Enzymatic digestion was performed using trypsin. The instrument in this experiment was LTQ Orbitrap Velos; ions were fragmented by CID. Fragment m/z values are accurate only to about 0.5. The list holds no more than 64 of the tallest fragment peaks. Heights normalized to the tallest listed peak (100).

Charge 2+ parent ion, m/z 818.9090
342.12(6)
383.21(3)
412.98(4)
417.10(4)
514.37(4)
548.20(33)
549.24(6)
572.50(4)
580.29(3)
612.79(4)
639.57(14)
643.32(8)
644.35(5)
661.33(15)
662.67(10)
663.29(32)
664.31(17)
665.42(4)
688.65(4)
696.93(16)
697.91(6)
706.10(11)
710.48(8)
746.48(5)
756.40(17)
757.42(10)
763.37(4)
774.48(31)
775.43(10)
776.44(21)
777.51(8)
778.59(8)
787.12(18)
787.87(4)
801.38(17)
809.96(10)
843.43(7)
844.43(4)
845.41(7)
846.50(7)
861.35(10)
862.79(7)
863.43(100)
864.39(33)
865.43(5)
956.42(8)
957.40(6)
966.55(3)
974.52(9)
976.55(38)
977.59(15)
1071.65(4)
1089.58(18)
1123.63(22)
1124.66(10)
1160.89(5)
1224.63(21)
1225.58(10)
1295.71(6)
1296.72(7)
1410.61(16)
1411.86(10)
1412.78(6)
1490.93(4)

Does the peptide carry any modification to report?
Yes, report oxidation on M6.

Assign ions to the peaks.
342.12	b3
514.37	b5
548.20	y5
549.24	y5 isotope
612.79	y11^2+
639.57	y12-18^2+
643.32	b6-18
661.33	b6
663.29	y6
664.31	y6 isotope
696.93	y13-18^2+
706.10	y13^2+
746.48	a7
756.40	b7-18
757.42	b7-18 isotope
774.48	b7
775.43	b7 isotope
776.44	y7
777.51	y7 isotope
809.96	parent-18^2+
843.43	b8-18
844.43	b8-18 isotope
845.41	y8-18
861.35	b8
863.43	y8
864.39	y8 isotope
974.52	b9
976.55	y9
977.59	y9 isotope
1071.65	b10-18
1089.58	b10
1123.63	y10
1124.66	y10 isotope
1224.63	y11
1225.58	y11 isotope
1295.71	y12
1410.61	y13

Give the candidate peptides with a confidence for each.
- LIDATM[+15.9949]ISIDGTENK | 0.99

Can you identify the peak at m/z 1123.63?
m/z 1123.63 is identified as y10, representing the last 10 residues (MISIDGTENK), charge 1+.